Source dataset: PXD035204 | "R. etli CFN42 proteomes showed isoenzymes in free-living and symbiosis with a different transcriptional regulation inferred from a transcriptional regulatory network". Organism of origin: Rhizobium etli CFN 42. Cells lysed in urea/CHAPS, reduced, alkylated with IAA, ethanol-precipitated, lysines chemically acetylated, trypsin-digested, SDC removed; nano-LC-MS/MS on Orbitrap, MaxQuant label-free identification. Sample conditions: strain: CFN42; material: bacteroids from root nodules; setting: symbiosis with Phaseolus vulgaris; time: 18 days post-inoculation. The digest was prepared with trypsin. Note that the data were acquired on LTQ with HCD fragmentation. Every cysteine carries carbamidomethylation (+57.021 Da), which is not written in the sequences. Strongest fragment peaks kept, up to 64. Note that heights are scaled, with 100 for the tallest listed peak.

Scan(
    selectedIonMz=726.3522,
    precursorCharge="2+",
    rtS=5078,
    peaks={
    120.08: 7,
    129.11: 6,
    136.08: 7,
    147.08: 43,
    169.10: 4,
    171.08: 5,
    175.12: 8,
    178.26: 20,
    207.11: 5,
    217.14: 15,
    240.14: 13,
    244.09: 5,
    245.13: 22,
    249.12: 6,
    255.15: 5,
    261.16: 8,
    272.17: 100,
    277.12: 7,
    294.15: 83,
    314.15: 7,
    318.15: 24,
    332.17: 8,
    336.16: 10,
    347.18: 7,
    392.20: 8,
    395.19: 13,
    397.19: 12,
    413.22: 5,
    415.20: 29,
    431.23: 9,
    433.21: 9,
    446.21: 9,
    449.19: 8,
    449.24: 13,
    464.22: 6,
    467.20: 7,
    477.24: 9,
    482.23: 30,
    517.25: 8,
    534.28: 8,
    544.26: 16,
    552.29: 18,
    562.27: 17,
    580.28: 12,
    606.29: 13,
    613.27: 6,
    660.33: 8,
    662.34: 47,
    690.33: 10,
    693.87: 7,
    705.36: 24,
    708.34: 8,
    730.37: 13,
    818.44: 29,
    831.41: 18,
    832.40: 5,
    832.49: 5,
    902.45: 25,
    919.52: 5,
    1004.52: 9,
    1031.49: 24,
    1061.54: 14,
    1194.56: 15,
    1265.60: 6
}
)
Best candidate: VSAYEATGQSWPR (prob. 99%)
Mods: none
Elemental formula: C64H94N18O21
Calculated mass: 1450.6841 Da
Cleavages seen: 8 of 12
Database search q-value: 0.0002
Source protein: Glutamyl-tRNA synthetase protein (gltX2, Q2K3Q2)
Position in protein: 115-127
Species: Rhizobium etli
Precursor neutral mass: 1450.690 Da
Stretches of unproven order: V1-S2, G8-W11
Annotated peaks: 136.08 [immonium Y], 169.10 [b2-H2O], 175.12 [y1], 240.14 [b3-H2O], 255.15 [y2-NH3], 272.17 [y2], 730.37 [y6], 831.41 [y7], 902.45 [y8], 1031.49 [y9], 1194.56 [y10], 1265.60 [y11]